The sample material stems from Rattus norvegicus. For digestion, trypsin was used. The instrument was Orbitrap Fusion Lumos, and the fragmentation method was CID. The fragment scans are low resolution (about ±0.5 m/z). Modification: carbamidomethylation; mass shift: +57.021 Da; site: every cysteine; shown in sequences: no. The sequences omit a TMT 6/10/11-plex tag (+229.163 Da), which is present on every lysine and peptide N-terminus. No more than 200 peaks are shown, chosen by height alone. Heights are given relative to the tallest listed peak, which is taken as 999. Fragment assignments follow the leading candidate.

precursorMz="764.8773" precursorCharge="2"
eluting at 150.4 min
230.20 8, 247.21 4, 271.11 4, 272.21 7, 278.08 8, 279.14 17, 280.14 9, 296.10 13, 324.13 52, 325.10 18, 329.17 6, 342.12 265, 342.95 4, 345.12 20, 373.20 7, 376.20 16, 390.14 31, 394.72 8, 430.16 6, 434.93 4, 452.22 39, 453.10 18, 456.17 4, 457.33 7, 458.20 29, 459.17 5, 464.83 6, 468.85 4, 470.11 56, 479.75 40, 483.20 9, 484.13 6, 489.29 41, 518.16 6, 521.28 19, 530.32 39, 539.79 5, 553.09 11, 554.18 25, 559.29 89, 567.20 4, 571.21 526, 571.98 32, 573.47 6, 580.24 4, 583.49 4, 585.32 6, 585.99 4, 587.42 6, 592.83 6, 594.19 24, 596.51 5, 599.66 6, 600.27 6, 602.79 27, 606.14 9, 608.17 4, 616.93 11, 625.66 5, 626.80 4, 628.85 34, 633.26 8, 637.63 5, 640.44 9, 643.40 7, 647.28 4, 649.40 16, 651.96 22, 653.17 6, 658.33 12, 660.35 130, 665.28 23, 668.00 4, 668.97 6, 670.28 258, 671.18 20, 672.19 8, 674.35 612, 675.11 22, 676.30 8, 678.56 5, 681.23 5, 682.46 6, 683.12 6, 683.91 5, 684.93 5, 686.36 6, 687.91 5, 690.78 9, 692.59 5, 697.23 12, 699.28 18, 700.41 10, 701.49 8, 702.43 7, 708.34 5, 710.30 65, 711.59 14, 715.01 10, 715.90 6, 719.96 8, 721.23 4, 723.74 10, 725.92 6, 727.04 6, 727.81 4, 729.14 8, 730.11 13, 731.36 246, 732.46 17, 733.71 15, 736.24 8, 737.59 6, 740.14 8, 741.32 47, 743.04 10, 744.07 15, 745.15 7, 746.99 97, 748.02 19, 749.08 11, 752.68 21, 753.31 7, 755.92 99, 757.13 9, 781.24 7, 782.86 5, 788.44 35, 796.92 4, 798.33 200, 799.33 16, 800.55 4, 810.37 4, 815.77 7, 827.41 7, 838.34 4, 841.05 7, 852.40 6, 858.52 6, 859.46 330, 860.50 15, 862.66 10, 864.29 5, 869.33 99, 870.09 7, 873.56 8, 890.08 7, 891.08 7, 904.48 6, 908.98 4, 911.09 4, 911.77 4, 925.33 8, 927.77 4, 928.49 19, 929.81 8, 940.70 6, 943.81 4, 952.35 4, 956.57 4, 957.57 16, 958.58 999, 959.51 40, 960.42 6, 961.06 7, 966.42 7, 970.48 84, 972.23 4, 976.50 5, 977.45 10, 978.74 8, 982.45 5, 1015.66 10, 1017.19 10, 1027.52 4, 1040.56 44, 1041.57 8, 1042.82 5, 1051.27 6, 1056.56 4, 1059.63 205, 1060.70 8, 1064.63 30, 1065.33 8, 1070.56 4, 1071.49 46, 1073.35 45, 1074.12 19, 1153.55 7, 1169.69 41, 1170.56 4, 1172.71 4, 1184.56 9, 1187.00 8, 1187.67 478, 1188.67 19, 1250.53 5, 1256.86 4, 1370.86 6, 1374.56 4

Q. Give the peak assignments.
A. 342.12 = y2, 470.11 = y3, 571.21 = y4, 670.28 = y5, 741.32 = y6, 798.33 = y7, 869.33 = y8, 970.48 = y9, 1071.49 = y10, 345.12 = b1, 458.20 = b2, 559.29 = b3, 660.35 = b4, 731.36 = b5, 788.44 = b6, 859.46 = b7, 958.58 = b8, 1059.63 = b9, 1187.67 = b10, 324.13 = y2-H2O, 452.22 = y3-H2O, 554.18 = y4-NH3, 1169.69 = b10-H2O, 755.92 = parent-H2O++, 459.17 = b2 13C, 671.18 = y5 13C, 732.46 = b5 13C, 799.33 = y7 13C, 860.50 = b7 13C, 959.51 = b8 13C, 1060.70 = b9 13C, 1170.56 = b10-H2O 13C, 1188.67 = b10 13C

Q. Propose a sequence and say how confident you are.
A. DLTTAGAVTQCY
Probability correct: 99%